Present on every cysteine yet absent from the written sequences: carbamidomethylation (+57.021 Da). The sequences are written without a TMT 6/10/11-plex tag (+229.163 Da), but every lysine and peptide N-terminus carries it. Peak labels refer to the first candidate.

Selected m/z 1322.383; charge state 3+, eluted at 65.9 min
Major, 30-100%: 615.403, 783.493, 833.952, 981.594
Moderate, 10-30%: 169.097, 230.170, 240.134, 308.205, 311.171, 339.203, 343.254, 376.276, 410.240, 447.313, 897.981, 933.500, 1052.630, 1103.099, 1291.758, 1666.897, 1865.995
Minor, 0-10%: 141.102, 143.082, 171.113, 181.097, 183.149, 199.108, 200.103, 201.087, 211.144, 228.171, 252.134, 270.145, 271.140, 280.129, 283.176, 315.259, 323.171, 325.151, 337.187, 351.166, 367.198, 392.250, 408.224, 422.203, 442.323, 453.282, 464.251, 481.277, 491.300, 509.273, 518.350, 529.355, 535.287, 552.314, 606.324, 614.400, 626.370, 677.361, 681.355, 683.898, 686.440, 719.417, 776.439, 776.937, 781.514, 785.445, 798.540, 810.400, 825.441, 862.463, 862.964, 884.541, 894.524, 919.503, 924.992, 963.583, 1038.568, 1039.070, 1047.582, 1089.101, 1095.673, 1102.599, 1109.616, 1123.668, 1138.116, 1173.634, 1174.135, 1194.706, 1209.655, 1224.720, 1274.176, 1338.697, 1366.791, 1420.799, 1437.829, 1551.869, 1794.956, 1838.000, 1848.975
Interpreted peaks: 376.28 is y1; 447.31 is y2; 518.35 is y3; 615.40 is y4; 308.21 is y4++; 686.44 is y5; 783.49 is y6; 392.25 is y6++; 884.54 is y7; 981.59 is y8; 491.30 is y8++; 1052.63 is y9; 1123.67 is y10; 1194.71 is y11; 1291.76 is y12; 1420.80 is y13; 343.25 is b1; 442.32 is b2; 529.36 is b3; 798.54 is b5; 1095.67 is b8; 1224.72 is b9; 1366.79 is b11; 683.90 is b11++; 1437.83 is b12; 719.42 is b12++; 1551.87 is b13; 776.44 is b13++; 963.58 is y8-H2O; 781.51 is b5-NH3; 315.26 is a1; 141.10 is internal PA-CO; 143.08 is internal AA; 169.10 is internal PA; 171.11 is internal PT-CO; 181.10 is internal PT-H2O; 183.15 is internal PL-CO; 199.11 is internal PT; 200.10 is internal QA; 201.09 is internal AE; 211.14 is internal PL; 240.13 is internal AAP; 252.13 is internal APT-H2O; 270.15 is internal APT; 271.14 is internal QAA; 311.17 is internal PAAA; 337.19 is internal PAPA; 339.20 is internal PLQ; 367.20 is internal APTP; 408.22 is internal PAAAP; 410.24 is internal APLQ; 464.25 is internal PTPAP; 481.28 is internal PLQAA; 509.27 is internal PAAAPT; 535.29 is internal PTPAPA; 552.31 is internal PLQAAA; 230.17 is tag ion; 776.94 is b13++ iso1
Sequences that fit:
  IVSIRPAEEAAANNGAAPLQAAAEEPAAAPTPAPAAK [very strong]
Formula: C168[13C]8H288N46[15N]2O55; Theoretical neutral mass: 3964.1424 Da; Protein match: Ferredoxin--NADP reductase (Synpcc7942_0978, Q31PL1); Position in protein: 68-104; Observed mass: 3964.127 Da

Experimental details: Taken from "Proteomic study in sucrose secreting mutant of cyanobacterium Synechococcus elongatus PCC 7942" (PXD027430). Source organism: Synechococcus elongatus PCC 7942 = FACHB-805. Experimental condition: strain: PCC 7942. Proteolysis: trypsin. MS instrument: Q Exactive HF.